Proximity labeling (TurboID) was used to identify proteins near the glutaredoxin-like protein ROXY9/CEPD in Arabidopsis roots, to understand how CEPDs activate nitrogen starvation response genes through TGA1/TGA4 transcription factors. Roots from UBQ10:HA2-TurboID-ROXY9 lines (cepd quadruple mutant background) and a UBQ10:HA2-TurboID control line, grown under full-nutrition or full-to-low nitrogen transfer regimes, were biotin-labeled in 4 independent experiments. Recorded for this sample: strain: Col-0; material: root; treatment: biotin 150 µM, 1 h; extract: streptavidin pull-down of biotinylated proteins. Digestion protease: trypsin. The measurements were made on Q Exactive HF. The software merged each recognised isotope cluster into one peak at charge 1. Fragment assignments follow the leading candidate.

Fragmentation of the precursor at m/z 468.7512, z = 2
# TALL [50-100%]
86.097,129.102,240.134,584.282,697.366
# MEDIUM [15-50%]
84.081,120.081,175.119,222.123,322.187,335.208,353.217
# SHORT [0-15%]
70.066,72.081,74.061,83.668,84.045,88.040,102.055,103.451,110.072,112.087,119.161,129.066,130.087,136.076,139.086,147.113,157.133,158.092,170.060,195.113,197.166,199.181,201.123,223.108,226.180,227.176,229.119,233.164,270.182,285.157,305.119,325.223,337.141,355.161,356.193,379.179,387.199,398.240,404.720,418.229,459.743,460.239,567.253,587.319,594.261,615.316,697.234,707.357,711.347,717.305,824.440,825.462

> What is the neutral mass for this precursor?
Take the m/z, subtract 1.00728, multiply what remains by 2, and you get 935.488 Da.

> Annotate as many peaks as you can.
ion	m/z
a1	84.045
immonium K-NH3	84.081
immonium L/I	86.097
immonium D	88.040
immonium R-NH3	112.087
immonium F	120.081
y1-NH3	158.092
y1	175.119
internal ID-CO	201.123
b2-H2O	222.123
b2-NH3	223.108
internal ID	229.119
b2	240.134
y2	322.187
a3	325.223
b3-H2O	335.208
b3	353.217
y6-NH3(2+)	404.720
prec-H2O(2+)	459.743
prec-NH3(2+)	460.239
y4-NH3	567.253
y4	584.282
a5	587.319
b5	615.316
y5	697.366
y6	825.462

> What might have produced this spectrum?
[Gln->pyro-Glu]-QKIDFFR
Confidence in the match: high

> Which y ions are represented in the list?
y1, y2, y4, y5 and y6.

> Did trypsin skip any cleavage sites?
1 found, after K2.